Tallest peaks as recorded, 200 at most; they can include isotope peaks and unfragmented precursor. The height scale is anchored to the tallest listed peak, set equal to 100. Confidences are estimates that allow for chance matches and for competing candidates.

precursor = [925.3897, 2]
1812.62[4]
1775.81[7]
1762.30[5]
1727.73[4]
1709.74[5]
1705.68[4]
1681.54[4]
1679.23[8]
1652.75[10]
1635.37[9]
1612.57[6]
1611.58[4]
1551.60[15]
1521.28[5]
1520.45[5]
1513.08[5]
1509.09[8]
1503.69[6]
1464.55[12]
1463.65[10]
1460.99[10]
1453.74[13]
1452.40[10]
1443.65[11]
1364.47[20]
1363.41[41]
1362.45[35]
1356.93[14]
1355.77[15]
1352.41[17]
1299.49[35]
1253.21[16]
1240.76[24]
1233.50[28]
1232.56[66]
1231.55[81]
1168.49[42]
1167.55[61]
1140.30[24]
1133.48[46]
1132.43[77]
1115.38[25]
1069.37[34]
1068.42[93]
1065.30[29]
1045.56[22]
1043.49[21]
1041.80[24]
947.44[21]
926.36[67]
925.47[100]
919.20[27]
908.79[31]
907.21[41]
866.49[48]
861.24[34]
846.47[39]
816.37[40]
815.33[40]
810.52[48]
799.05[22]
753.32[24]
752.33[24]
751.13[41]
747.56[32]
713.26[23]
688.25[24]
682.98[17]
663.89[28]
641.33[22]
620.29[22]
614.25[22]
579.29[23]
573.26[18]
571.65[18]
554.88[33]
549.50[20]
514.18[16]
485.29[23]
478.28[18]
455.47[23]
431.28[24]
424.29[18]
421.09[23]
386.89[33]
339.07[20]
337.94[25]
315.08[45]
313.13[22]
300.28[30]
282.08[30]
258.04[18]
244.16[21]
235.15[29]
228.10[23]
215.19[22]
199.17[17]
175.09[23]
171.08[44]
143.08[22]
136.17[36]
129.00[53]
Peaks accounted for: 175.09 y1 +R | 485.29 y3 +YM[+15.9949] | 614.25 y4 +E | 815.33 y6 +NS | 1132.43 y9 +CVD | 1231.55 y10 +V | 1362.45 y11 +M | 1463.65 y12 +T | 171.08 b2 +GL | 300.28 b3 +E | 1115.38 y9-NH3 | 1775.81 y15-NH3 | 282.08 b3-H2O | 143.08 a2 | 136.17 immonium Y | 1133.48 y9 13C | 1232.56 y10 13C
Candidate: GLESTMVCVDNSEYM[+15.9949]R
Posterior probability: 99%
PTMs: oxidation on M15
Molecular formula: C74H120N20O29S3
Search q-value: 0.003

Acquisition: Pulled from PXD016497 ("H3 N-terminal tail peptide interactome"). The sample analysed here came from Xenopus laevis. Sample details: material: egg extract; extract: biotinylated H3.3 N-terminal tail peptide pull-down, streptavidin beads. The digestion used trypsin. Acquired on Orbitrap Fusion with HCD. Fragment tolerance: 0.5 m/z.